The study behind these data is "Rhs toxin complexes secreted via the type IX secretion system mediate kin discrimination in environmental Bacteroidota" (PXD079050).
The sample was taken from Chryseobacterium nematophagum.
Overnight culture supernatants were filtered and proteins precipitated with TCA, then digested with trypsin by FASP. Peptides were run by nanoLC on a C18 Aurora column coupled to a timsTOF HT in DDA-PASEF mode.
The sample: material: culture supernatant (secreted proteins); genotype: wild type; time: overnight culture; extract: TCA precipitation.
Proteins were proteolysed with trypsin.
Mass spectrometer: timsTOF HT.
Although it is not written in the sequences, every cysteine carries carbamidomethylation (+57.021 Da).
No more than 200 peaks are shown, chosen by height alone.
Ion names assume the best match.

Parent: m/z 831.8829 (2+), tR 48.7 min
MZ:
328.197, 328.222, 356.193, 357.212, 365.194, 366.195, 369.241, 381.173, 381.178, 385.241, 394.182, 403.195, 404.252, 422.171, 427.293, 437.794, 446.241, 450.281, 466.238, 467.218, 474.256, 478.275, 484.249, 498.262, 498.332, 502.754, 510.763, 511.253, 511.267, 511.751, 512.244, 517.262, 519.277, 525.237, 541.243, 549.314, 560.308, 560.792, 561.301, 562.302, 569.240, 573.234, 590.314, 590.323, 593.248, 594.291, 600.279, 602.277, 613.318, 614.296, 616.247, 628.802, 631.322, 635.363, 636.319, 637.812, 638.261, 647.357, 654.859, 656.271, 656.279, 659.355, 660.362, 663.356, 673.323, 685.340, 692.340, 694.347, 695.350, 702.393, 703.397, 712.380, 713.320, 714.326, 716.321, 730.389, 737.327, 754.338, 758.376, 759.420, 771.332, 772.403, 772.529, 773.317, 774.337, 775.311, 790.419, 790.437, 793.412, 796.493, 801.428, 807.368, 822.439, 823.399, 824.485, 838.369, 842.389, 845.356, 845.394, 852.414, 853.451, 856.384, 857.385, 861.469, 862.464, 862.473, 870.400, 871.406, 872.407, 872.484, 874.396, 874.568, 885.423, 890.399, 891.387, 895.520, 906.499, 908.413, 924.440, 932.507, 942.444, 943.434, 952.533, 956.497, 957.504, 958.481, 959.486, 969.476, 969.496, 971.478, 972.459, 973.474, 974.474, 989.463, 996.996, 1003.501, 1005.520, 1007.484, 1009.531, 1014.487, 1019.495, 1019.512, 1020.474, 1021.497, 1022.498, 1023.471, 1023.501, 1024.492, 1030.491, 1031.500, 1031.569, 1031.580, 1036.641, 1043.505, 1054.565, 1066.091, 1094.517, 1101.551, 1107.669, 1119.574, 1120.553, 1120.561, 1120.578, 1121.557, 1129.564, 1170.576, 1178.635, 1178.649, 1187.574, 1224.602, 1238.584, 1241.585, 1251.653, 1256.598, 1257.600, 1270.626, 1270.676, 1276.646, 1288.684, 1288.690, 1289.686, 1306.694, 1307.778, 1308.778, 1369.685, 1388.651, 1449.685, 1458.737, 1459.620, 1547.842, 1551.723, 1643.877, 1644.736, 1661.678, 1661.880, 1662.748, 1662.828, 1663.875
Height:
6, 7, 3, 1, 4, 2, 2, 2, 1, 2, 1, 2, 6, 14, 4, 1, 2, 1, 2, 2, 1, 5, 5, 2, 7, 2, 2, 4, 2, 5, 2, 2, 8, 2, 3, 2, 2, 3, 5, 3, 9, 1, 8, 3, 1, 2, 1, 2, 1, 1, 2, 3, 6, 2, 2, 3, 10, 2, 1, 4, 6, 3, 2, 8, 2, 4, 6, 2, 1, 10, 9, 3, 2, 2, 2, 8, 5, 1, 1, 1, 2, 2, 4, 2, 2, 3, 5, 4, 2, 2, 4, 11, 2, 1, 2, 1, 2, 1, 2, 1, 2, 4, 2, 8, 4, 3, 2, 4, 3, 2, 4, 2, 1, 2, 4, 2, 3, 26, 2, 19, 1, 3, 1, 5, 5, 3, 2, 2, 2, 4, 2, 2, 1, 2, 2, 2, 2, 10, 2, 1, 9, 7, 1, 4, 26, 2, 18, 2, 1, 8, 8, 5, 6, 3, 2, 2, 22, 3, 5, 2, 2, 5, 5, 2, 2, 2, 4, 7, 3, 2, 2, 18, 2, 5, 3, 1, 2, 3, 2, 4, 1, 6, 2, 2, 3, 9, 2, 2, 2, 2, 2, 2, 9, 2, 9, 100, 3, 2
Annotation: 561.301 [y5]; 692.340 [y6 +M]; 807.368 [y7 +D]; 908.413 [y8 +T]; 1007.484 [y9 +V]; 1094.517 [y10 +S]; 1241.585 [y11 +F]; 1388.651 [y12 +F]; 1551.723 [y13 +Y]; 422.171 [b3 +[Gln->pyro-Glu]-QYF]; 569.240 [b4 +F]; 656.271 [b5 +S]; 856.384 [b7 +VT]; 1459.620 [b12]; 890.399 [y8-H2O]; 891.387 [y8-NH3]; 638.261 [b5-H2O]; 737.327 [b6-H2O]; 541.243 [a4]; 1662.748 [parent]; 562.302 [y5 isotope]; 857.385 [b7 isotope]
First choice: [Gln->pyro-Glu]-QYFFSVTDMNKDGK
Confidence: confident
Theoretical neutral mass: 1661.7396 Da; Matched intensity: 31%; Backbone bonds with an ion: 10 of 13; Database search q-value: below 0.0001; Taxon: Chryseobacterium nematophagum
Probable co-eluting peptide: VQHIANPPADGSSIAYTLVKVVSK/3 at m/z 832.13, with 365.194 [b3]; 478.275 [b4]; 549.314 [b5]; 663.356 [b6]; 772.529 [y7]; 1036.641 [y9]; 1187.574 [b12]; 1458.737 [b15]